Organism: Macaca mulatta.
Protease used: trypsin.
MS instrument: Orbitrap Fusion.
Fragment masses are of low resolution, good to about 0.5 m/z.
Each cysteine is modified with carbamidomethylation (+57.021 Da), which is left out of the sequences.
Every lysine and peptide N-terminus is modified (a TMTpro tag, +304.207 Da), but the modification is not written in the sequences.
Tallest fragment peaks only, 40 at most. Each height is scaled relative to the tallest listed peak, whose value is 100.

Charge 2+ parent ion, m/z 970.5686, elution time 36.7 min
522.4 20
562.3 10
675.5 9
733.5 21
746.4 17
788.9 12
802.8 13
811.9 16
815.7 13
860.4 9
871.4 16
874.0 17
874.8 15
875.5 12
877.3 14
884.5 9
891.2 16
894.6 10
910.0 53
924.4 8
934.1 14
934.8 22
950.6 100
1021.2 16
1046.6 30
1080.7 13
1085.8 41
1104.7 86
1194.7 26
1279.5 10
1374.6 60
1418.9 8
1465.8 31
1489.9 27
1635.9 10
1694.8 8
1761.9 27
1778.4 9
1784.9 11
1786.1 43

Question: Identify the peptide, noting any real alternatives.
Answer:
  GISLANWVCLAK, probability 0.99

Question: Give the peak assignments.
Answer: y2 (522.4), y5 (894.6), y6 (1080.7), y7 (1194.7), y10 (1465.8), y10++ (733.5), b3 (562.3), b4 (675.5), b5 (746.4), b7 (1046.6), b11 (1489.9)

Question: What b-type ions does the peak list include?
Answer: b3, b4, b5, b7 and b11.

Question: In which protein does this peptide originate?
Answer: Lysozyme C (LYZ, P30201), residues 40 to 51.

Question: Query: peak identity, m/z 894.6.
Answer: The ion y5 gives the peak at m/z 894.6; it corresponds to the last 5 residues (VCLAK), charge 1+.